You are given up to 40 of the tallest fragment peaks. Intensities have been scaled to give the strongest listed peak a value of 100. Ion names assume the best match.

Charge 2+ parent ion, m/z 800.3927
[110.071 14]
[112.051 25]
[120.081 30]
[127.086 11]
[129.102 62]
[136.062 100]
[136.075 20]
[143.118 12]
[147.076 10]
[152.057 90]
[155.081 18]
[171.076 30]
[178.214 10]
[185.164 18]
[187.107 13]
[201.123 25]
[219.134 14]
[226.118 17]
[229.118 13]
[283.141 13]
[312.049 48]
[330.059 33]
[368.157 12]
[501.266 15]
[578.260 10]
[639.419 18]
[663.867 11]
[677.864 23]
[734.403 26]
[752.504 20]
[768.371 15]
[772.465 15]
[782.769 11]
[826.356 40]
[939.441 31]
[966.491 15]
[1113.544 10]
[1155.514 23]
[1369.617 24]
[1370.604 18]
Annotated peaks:
368.157 b3
826.356 b7
939.441 b8
1155.514 b10
578.260 b10^2
1369.617 b12
110.071 imm. H
Assignment: EHTVTEEITDVDLV
Posterior probability: 0.90
Monoisotopic mass: 1598.7675 Da | Precursor mass error: +2.1 ppm | Explained intensity: 16% | Bond coverage: 5 of 13 | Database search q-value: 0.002 | Protein match: Pyruvate carboxylase, mitochondrial (PC, P11498) | Position in protein: 332-345 | Measured neutral mass: 1598.771 Da | Order taken from the database: E1-T3, V4-E7, T9-D10, V11-D12, L13-V14

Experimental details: Origin (species): Homo sapiens. Sample conditions: extract: HLA-I bound peptides (immunoprecipitation). Undigested sample; no protease applied. Run on Orbitrap Fusion Lumos, fragmented with HCD.